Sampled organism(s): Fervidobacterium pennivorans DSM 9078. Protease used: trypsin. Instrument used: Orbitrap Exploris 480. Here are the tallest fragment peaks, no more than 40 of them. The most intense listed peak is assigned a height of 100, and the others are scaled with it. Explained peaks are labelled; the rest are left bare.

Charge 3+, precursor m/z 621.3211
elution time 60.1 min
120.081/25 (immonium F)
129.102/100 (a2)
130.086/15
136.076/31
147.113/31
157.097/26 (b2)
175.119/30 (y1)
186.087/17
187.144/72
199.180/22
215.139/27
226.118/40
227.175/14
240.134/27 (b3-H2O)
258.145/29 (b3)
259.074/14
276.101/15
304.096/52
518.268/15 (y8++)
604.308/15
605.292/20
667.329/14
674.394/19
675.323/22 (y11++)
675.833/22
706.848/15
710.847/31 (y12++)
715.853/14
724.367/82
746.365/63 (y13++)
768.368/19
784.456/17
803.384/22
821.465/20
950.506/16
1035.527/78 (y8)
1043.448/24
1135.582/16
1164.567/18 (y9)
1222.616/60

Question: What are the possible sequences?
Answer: GVTIAAGQEPMKDEIFR
Confidence: 99%
Next best: n/a

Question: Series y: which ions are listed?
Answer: y1, y8, y9, y11, y12 and y13.

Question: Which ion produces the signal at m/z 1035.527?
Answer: Assignment for m/z 1035.527: y8, i.e. the last 8 residues (PMKDEIFR), charge 1+.

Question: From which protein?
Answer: Serine-pyruvate aminotransferase/archaeal aspartate aminotransferase (Ferpe_0342, H9UAE0), residues 315 to 331.

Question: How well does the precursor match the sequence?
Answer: The calculated m/z equals 621.3207; accordingly, the error equals +0.6 ppm.